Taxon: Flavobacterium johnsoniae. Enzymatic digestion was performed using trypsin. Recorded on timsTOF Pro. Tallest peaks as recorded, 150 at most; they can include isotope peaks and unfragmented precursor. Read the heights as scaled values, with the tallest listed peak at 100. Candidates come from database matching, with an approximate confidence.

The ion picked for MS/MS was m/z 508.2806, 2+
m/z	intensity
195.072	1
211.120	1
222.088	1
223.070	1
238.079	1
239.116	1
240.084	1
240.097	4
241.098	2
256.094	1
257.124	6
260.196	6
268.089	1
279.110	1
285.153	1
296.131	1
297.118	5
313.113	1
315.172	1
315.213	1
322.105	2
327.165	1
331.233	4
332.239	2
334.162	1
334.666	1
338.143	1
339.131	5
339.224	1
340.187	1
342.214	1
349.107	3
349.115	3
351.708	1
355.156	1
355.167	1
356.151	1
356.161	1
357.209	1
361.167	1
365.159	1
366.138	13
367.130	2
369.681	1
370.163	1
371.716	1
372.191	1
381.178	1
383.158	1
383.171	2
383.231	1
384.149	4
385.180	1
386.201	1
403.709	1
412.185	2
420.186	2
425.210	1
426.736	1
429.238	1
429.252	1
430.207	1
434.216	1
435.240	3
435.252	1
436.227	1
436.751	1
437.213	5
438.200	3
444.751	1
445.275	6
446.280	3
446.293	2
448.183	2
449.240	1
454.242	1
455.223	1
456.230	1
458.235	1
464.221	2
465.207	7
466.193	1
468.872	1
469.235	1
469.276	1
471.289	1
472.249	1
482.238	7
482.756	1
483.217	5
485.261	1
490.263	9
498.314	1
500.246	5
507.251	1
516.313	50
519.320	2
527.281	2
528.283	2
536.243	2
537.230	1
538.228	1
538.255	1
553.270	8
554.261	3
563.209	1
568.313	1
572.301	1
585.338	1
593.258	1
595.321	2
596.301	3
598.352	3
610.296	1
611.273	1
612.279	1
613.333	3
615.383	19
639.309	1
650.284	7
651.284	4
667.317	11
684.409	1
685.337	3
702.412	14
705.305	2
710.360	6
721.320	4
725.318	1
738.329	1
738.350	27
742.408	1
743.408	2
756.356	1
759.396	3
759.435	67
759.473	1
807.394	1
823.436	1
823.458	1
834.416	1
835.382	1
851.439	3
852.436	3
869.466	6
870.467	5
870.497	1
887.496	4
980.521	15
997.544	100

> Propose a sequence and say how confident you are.
QQGSVANAIK - 99%

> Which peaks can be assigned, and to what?
y2 260.196
y3 331.233
y4 445.275
y5 516.313
y6 615.383
y7 702.412
y7^2+ 351.708
y8 759.435
y9 887.496
b2 257.124
b5 500.246
b8 756.356
y6-NH3 598.352
y7-H2O 684.409
y8-NH3 742.408
y9-H2O^2+ 435.240
b2-H2O 239.116
b2-NH3 240.097
b3-H2O 296.131
b3-NH3 297.118
b4-H2O 383.171
b4-NH3 384.149
b5-H2O 482.238
b5-NH3 483.217
b6-H2O 553.270
b6-NH3 554.261
b7-H2O 667.317
b8-H2O 738.350
b9-H2O 851.439
a5 472.249
int VAN 285.153
y4 M+1 446.280
b9-H2O M+1 852.436

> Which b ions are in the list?
b2, b5 and b8.

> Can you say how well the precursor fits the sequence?
Referenced to the computed m/z of 508.2802, the error is +0.8 ppm.

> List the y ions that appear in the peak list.
y2, y3, y4, y5, y6, y7, y8 and y9.